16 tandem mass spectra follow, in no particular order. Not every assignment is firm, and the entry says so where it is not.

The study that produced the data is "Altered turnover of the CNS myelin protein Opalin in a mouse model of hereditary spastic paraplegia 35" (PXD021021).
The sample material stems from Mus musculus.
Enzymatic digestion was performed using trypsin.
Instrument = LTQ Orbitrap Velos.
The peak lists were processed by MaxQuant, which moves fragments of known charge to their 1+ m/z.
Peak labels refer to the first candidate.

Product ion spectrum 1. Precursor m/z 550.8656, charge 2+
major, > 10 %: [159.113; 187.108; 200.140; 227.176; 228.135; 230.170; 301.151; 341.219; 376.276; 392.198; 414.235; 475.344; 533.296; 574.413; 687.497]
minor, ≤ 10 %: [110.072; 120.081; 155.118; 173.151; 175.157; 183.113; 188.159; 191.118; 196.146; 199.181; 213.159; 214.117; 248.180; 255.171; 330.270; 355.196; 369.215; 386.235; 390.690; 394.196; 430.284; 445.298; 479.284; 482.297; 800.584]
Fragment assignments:
ion	m/z
intact tag	230.170
b3	301.151
y1	376.276
y2	475.344
y3	574.413
a2	159.113
b2	187.108
y4	687.497
internal-NL-CO	200.140
internal-NL	228.135
b4	414.235
internal-NLL	341.219
internal-LL	227.176
y5	800.584
internal-VN	214.117
internal-LV	213.159
internal-LL-CO	199.181
Suggested sequence: SVNLLVVK(tmt)
Confidence in the match: near certain, 99%
Backbone bonds with an ion: 6 of 7; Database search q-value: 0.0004; Neutral mass: 1099.717 Da

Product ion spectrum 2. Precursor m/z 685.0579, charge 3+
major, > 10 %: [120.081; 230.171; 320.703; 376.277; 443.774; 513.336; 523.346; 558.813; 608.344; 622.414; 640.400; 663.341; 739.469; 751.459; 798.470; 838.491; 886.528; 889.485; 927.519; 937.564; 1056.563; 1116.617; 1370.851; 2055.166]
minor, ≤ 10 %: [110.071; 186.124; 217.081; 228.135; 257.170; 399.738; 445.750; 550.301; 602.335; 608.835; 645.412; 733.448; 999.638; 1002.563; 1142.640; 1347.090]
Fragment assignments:
ion	m/z
y5	838.491
y2	523.346
y3	622.414
y1	376.277
y4	751.459
Imm-F	120.081
b6	889.485
intact tag	230.171
b8	1116.617
b8^2	558.813
y6	937.564
b9^2	608.344
internal-LN	228.135
b7	1002.563
b8-NH3^2	550.301
internal-K(tmt)ED	602.335
internal-SE	217.081
b4	645.412
y4-H2O	733.448
Suggested sequence: TSVK(tmt)EDLNVSEVFK(tmt)
Confidence in the match: near certain, 99%
Backbone bonds with an ion: 9 of 13; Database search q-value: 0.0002; Neutral mass: 2052.152 Da

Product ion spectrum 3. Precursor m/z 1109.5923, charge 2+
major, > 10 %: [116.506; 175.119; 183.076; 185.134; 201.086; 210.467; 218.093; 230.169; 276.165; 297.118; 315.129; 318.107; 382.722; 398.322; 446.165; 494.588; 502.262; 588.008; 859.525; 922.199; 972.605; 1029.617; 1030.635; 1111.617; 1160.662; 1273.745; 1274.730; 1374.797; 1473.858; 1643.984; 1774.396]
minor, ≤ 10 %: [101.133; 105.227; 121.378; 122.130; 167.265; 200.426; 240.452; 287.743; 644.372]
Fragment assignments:
ion	m/z
y10	1374.797
y11	1473.858
b3	315.129
b3-H2O	297.118
y8	1160.662
y13	1643.984
intact tag	230.169
y4	502.262
b2	201.086
y2	276.165
y9	1273.745
b2-H2O	183.076
y7	1029.617
b4	446.165
y5	859.525
y1	175.119
y6	972.605
Suggested sequence: EANMEGIVTIMGLK(tmt)PETR
Confidence in the match: near certain, 99%
Backbone bonds with an ion: 14 of 17; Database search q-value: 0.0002; Neutral mass: 2217.170 Da

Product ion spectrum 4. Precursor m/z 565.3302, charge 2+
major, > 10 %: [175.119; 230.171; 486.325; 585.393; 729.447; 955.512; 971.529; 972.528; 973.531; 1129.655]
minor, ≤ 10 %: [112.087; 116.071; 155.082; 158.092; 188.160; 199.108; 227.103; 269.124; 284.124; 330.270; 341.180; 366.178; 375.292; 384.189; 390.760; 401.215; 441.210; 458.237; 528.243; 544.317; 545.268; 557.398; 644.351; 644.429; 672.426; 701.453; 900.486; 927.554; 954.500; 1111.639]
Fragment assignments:
ion	m/z
precursor	1129.655
y1	175.119
intact tag	230.171
b2	486.325
b5	729.447
b3	585.393
y3-NH3	384.189
b4	672.426
y4-NH3	441.210
a3	557.398
a1	330.270
y5	545.268
y4	458.237
y1-NH3	158.092
a5	701.453
Imm-R-NH3	112.087
a4	644.429
y5-NH3	528.243
y3	401.215
internal-GPE	284.124
internal-VSGP	341.180
Suggested sequence: K(tmt)QVSGPER
Confidence in the match: likely, 70%
Alternatives: (tmt)-KQVSGPER (long shot, 10%)
Neutral mass: 1128.646 Da

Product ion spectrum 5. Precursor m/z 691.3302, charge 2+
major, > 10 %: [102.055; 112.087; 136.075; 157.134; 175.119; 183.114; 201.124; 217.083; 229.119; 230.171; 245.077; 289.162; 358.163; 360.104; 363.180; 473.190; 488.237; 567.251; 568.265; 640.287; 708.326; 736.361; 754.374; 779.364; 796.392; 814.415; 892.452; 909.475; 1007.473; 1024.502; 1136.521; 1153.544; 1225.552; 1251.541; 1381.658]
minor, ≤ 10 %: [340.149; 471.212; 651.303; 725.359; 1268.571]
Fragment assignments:
ion	m/z
y6-NH3	779.364
b2	229.119
y7	909.475
y5-NH3	708.326
y1	175.119
a2	201.124
precursor	1381.658
internal-DED	360.104
internal-DE	245.077
b4	473.190
y9	1153.544
y7-NH3	892.452
y10-NH3	1251.541
Imm-R-NH3	112.087
y6	796.392
internal-DE-CO	217.083
Imm-E	102.055
b3	358.163
y8-NH3	1007.473
y9-NH3	1136.521
y3-NH3	488.237
y8	1024.502
Imm-Y	136.075
b5-H2O	568.265
y5^2	363.180
y10	1268.571
y5	725.359
y4-NH3	651.303
b3-H2O	340.149
Suggested sequence: LDEDLAGYC(pam)RR
Confidence in the match: near certain, 99%
Backbone bonds with an ion: 7 of 10; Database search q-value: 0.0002; Neutral mass: 1380.646 Da

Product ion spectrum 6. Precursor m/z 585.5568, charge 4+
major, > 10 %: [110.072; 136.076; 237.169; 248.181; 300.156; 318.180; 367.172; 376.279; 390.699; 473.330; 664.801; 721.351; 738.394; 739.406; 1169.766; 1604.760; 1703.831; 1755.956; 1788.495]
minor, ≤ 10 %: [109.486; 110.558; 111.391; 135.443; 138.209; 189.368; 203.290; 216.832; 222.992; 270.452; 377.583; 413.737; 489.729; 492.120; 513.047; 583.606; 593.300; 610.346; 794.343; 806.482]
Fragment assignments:
ion	m/z
Imm-Y	136.076
y2	473.330
b13	1604.760
y2^2	237.169
y1	376.279
b12^2	721.351
Imm-H	110.072
b11^2	664.801
b14	1703.831
b3	367.172
Suggested sequence: HTQPYTVYSNHLYVYPK(tmt)
Confidence in the match: likely, 80%
Neutral mass: 2338.198 Da

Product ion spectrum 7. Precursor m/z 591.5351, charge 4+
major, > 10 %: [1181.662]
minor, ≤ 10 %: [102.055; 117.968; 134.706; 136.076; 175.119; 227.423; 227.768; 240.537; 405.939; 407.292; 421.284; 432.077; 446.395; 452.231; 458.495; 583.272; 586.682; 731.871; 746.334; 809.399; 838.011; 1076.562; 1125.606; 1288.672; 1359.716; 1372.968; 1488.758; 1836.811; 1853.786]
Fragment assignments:
ion	m/z
Imm-Y	136.076
y10	1488.758
y8	1288.672
Imm-E	102.055
y9	1359.716
y7	1125.606
y11^2	809.399
y1	175.119
b5	583.272
b4	452.231
b6	746.334
Suggested sequence: HVQSMYEEAYSDYLK(tmt)DR
Confidence in the match: near certain, 99%
Backbone bonds with an ion: 8 of 16; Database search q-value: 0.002; Neutral mass: 2362.111 Da

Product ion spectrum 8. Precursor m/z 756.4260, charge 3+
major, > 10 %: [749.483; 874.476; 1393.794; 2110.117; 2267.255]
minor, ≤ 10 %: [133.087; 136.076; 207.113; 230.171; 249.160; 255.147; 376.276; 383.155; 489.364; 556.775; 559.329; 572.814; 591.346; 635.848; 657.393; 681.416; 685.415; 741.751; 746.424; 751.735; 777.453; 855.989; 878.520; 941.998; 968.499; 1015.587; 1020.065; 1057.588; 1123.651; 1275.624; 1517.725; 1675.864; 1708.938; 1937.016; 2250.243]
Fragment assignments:
ion	m/z
precursor	2267.255
y12	1393.794
b6	874.476
b3	559.329
intact tag	230.171
y15	1708.938
y6	681.416
y7-NH3	777.453
b15^2	941.998
y2-NH3	255.147
y10	1123.651
b8^2	572.814
Suggested sequence: (tmt)-TLDISN(deam)NRLESLPAQLPR
Confidence in the match: toss-up, 50%
Neutral mass: 2266.256 Da

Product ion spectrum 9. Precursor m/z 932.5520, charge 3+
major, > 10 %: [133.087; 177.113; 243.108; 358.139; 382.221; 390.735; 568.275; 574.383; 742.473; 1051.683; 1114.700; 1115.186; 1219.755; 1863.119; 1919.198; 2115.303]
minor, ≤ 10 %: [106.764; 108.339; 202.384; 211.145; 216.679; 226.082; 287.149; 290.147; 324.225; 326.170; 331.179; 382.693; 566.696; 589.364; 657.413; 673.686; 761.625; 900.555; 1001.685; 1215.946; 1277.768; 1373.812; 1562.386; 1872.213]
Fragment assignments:
ion	m/z
y16	2115.303
y5	742.473
y19^2	1219.755
y14	1919.198
b2	243.108
b3	358.139
b5	568.275
y17^2	1114.700
y8	1051.683
y3	574.383
b2-NH3	226.082
internal-PI	211.145
Suggested sequence: NQDPIIPVPLK(tmt)GQDPLVPAPTK(tmt)
Confidence in the match: very likely, 90%
Backbone bonds with an ion: 8 of 21; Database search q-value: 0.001; Neutral mass: 2794.634 Da

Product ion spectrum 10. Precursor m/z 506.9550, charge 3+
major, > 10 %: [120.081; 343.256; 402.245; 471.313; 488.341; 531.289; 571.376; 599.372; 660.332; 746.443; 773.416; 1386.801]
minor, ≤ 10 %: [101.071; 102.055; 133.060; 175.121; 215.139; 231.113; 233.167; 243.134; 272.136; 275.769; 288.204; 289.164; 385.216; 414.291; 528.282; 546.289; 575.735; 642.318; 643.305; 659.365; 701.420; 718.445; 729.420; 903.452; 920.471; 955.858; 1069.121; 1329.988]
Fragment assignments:
ion	m/z
Imm-F	120.081
b4	599.372
y5	660.332
b5	746.443
b10	1386.801
y6	773.416
y4	531.289
b3	471.313
y3	402.245
a4	571.376
b1	343.256
a5	718.445
b2	414.291
y7	920.471
y5-NH3	643.305
y5-H2O	642.318
y2	289.164
b5-NH3	729.420
Imm-Q	101.071
Imm-E	102.055
internal-LE	243.134
y2-NH3	272.136
y7-NH3	903.452
y3-NH3	385.216
internal-LE-CO	215.139
y1	133.060
Suggested sequence: (tmt)-LAGQFLEELRN
Confidence in the match: near certain, 99%
Backbone bonds with an ion: 10 of 10; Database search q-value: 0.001; Neutral mass: 1517.843 Da

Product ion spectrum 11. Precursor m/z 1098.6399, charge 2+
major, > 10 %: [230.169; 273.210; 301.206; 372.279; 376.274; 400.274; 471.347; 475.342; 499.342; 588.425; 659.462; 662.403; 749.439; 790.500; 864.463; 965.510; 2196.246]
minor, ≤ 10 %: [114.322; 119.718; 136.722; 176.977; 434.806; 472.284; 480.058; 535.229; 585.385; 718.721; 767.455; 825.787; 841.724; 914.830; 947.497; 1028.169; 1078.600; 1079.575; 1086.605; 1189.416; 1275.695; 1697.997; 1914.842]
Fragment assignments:
ion	m/z
b2	400.274
b3	499.342
b1	301.206
intact tag	230.169
y1	376.274
b6	864.463
y2	475.342
b4	662.403
y5	790.500
a2	372.279
b7	965.510
y3	588.425
a1	273.210
y4	659.462
a3	471.347
b5	749.439
b8	1078.600
b7-H2O	947.497
Suggested sequence: (tmt)-AVVYSN(deam)TIQSIMAIVK(tmt)
Confidence in the match: near certain, 99%
Backbone bonds with an ion: 13 of 15; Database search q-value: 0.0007; Neutral mass: 2195.265 Da

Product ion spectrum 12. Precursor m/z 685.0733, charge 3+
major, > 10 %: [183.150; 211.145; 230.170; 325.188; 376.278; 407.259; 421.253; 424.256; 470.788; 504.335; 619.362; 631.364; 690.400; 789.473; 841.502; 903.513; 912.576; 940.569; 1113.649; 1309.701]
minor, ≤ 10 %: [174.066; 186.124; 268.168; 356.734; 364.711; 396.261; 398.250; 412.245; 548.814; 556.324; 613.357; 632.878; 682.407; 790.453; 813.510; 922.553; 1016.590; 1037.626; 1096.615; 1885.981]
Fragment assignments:
ion	m/z
b7	940.569
y8	1113.649
y4	690.400
y3	619.362
y6	903.513
y2	504.335
internal-PLN	325.188
b6	841.502
a7	912.576
internal-PI-CO	183.150
y1	376.278
internal-PI	211.145
intact tag	230.170
y5	789.473
b6^2	421.253
internal-VPLN	424.256
b7^2	470.788
b4	631.364
b4-H2O	613.357
a6	813.510
y7	1016.590
b8	1037.626
b7-H2O	922.553
y8-NH3^2	548.814
b10^2	632.878
b5^2	364.711
internal-GPI	268.168
b6-H2O^2	412.245
y8-NH3	1096.615
b11^2	682.407
Suggested sequence: ESK(tmt)GPIVPLNVADQK(tmt)
Confidence in the match: near certain, 99%
Backbone bonds with an ion: 11 of 14; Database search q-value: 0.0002; Neutral mass: 2052.198 Da

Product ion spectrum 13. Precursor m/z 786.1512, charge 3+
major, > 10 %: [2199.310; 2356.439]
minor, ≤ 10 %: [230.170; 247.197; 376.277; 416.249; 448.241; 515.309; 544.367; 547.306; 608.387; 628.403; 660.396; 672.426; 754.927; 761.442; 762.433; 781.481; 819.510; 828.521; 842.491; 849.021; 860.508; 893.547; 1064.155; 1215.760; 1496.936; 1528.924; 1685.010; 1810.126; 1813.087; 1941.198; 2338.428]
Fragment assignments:
ion	m/z
precursor	2356.439
y3	544.367
intact tag	230.170
b11	1813.087
y9	1496.936
b5	860.508
b10	1685.010
y4	672.426
b2	547.306
y1	376.277
b4	761.442
y6^2	608.387
b3	660.396
b1	448.241
y6	1215.760
y11^2	849.021
y12	1810.126
b5-H2O	842.491
Suggested sequence: (tmt)-W(diox)VITVPAIWK(tmt)QPAK(tmt)
Confidence in the match: very likely, 85%
Backbone bonds with an ion: 9 of 13; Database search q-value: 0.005; Neutral mass: 2355.432 Da

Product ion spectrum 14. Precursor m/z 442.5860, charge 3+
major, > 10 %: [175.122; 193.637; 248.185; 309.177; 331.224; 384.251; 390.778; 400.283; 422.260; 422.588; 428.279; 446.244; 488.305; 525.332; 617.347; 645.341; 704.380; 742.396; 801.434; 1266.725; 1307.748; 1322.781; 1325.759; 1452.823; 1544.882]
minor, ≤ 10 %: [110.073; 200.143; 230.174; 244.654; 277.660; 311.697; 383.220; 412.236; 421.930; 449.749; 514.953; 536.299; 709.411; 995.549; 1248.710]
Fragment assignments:
ion	m/z
a2	400.283
b1	331.224
precursor	1325.759
y6	704.380
y7	801.434
y5	617.347
b2	428.279
b3	525.332
y5^2	309.177
y1	175.122
y8^2	449.749
y9	995.549
intact tag	230.174
Suggested sequence: (tmt)-TPPPSQGK(lac)GR
Confidence in the match: likely, 70%
Neutral mass: 1324.736 Da

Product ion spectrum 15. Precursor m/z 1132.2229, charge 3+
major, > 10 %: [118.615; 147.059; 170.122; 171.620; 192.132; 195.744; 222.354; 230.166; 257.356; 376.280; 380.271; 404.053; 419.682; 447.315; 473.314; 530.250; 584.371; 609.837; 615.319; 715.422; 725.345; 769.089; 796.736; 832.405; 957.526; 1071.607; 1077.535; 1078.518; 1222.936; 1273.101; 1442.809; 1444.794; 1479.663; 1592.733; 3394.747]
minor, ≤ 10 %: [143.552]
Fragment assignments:
ion	m/z
y10	1442.809
b11	1479.663
b12	1592.733
y3	584.371
y2	447.315
y4	715.422
b5	832.405
y6	957.526
y1	376.280
y20-H2O^2	1273.101
Suggested sequence: (tmt)-AC(pam)IEN(deam)GTSC(pam)IDIC(pam)GEPQFLELMHAK(tmt)
Confidence in the match: very likely, 85%
Backbone bonds with an ion: 9 of 24; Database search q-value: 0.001; Neutral mass: 3393.647 Da

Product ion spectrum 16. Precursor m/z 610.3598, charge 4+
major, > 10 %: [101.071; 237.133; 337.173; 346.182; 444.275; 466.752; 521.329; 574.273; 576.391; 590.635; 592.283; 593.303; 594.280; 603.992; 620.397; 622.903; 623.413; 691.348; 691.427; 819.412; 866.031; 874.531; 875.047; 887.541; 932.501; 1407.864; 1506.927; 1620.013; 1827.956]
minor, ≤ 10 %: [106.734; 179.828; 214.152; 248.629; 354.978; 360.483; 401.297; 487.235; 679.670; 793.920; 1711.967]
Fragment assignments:
ion	m/z
y8	1407.864
y6	887.541
y9	1506.927
b9	819.412
y10	1620.013
internal-VYK(tmt)	620.397
b7	592.283
y7^2	622.903
b2	237.133
b8	691.348
y11^2	874.531
b10^2	466.752
y6^2	444.275
y4	691.427
b8-H2O^2	337.173
Imm-Q	101.071
b8^2	346.182
internal-YK(tmt)	521.329
b7-H2O	574.273
y11-NH3^2	866.031
b10	932.501
y3	576.391
Suggested sequence: HVPGGGSVQIVYK(tmt)PVDLSK(tmt)
Confidence in the match: near certain, 99%
Backbone bonds with an ion: 10 of 18; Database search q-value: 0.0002; Neutral mass: 2437.410 Da